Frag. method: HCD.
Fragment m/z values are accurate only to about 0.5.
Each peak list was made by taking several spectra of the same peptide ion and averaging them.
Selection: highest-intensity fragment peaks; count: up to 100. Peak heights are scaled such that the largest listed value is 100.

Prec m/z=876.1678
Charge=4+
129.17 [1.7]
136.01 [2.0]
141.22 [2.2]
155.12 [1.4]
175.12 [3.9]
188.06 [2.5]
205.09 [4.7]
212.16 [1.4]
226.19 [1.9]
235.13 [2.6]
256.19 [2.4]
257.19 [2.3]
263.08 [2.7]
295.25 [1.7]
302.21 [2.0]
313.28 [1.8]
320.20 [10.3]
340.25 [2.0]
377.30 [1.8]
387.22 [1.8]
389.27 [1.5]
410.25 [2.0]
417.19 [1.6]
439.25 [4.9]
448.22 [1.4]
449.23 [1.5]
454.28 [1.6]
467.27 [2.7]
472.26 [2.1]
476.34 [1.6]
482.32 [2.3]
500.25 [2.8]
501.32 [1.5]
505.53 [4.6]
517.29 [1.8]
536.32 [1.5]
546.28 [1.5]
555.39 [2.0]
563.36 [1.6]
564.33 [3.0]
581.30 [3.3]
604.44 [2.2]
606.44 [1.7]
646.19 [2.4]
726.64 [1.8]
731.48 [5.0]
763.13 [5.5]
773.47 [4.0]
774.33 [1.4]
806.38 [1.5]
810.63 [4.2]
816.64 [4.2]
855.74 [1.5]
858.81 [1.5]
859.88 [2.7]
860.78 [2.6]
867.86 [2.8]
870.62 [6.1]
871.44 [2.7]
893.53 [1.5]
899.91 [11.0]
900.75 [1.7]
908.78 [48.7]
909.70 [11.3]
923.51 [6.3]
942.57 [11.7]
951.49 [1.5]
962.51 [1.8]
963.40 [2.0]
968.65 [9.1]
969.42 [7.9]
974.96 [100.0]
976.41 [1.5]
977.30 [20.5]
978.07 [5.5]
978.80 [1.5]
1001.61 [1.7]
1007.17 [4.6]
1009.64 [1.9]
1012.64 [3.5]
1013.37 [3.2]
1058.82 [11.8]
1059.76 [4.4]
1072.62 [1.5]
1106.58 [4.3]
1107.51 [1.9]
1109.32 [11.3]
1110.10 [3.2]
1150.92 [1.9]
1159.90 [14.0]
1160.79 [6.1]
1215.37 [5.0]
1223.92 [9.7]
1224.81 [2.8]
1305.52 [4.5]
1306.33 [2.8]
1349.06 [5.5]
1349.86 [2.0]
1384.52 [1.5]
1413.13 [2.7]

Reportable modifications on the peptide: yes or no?
Yes, report oxidation on M2.

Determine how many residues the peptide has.
32 residues in total.

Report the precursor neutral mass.
The value is 3500.642 Da, the product of (m/z − 1.00728) and 4.

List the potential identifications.
- GM(ox)DFNPGASYQTTYHPSSSVYGEGIQRPVLAR (near certain, 99%)

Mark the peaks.
y1 175.12, y5 555.39, y9++ 505.53, y16++ 859.88, y17++ 908.78, y18++ 977.30, y19++ 1058.82, y20++ 1109.32, y21++ 1159.90, y22++ 1223.92, y26+++ 942.57, y27+++ 974.96, b2 205.09, b3 320.20, b4 467.27, b5 581.30

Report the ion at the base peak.
The signal at m/z 974.96 is annotated y27+++: the last 27 residues (PGASYQTTYHPSSSVYGEGIQRPVLAR), charge 3+.

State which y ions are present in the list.
y1, y5, y9, y16, y17, y18, y19, y20, y21, y22, y26 and y27.

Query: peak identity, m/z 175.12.
That peak, m/z 175.12, is y1: the last residue (R), charge 1+.